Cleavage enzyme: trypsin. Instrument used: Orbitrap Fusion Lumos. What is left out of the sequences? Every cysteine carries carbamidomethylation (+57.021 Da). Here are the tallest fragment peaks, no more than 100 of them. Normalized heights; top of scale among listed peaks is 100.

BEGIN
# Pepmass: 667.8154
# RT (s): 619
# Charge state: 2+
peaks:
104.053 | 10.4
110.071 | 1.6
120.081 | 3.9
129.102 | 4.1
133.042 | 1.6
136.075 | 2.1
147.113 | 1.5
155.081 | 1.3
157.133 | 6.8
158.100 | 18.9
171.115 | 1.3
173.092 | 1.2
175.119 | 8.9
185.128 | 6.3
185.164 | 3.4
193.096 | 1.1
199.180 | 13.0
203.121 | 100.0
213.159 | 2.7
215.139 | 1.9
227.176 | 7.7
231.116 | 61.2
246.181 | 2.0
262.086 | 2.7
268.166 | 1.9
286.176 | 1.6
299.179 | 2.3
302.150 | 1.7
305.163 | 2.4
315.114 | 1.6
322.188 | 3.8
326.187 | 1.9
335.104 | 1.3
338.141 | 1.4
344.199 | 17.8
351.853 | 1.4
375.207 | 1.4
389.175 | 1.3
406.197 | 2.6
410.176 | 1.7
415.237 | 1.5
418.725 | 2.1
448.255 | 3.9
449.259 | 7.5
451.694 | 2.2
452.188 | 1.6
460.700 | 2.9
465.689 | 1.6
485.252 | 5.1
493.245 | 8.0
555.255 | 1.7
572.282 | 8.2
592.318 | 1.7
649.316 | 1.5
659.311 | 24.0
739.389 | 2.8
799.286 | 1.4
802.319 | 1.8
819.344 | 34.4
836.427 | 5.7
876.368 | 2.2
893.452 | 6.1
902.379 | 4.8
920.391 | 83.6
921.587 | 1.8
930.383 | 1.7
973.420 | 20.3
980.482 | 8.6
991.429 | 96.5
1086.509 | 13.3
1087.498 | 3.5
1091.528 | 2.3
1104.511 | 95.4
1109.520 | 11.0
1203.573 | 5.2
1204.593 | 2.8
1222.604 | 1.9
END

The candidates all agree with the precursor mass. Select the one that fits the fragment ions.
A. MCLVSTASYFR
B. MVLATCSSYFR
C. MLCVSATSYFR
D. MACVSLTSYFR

MVLATCSSYFR, choice B. Series b and y, matched ions: 5 for A, 15 for B, 5 for C and 5 for D.

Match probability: 0.99
Matched peaks:
175.119  y1
322.188  y2
485.252  y3
572.282  y4
659.311  y5
819.344  y6
410.176  y6++
920.391  y7
460.700  y7++
991.429  y8
1104.511  y9
1203.573  y10
231.116  b2
344.199  b3
415.237  b4
305.163  y2-NH3
555.255  y4-NH3
802.319  y6-NH3
902.379  y7-H2O
451.694  y7-H2O++
452.188  y7-NH3++
973.420  y8-H2O
1086.509  y9-H2O
326.187  b3-H2O
203.121  a2
155.081  AT-H2O internal
157.133  LA-CO internal
173.092  AT internal
185.128  LA internal
185.164  VL-CO internal
213.159  VL internal
262.086  TC internal
268.166  LAT-H2O internal
286.176  LAT internal
335.104  CSS internal
104.053  Imm-M
120.081  Imm-F
133.042  Imm-C(cam)
136.075  Imm-Y